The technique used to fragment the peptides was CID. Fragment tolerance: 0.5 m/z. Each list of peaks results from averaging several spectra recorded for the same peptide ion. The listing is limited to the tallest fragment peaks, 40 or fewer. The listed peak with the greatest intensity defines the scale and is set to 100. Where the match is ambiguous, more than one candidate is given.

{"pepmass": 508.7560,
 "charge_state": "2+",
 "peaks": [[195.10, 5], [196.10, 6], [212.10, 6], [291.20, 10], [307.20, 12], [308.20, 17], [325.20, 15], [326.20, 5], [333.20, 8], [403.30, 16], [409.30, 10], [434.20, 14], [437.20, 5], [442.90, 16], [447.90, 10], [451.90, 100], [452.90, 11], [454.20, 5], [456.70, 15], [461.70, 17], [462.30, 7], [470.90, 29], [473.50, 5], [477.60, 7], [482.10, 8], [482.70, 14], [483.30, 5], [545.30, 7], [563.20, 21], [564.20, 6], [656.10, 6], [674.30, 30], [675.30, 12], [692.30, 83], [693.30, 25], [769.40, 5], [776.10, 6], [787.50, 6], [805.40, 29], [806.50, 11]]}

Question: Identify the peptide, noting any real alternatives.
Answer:
1. NPIEETWK | 99%

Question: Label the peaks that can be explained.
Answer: b2-NH3 (195.10); b2 (212.10); b3-H2O (307.20); b3-NH3 (308.20); b3 (325.20); y2 (333.20); y6^2+ (403.30); y3 (434.20); b4-NH3 (437.20); y7-H2O^2+ (442.90); y7^2+ (451.90); b4 (454.20); y4-H2O (545.30); y4 (563.20); y4 isotope (564.20); y5-H2O (674.30); y5 (692.30); y5 isotope (693.30); y6-H2O (787.50); y6 (805.40); y6 isotope (806.50)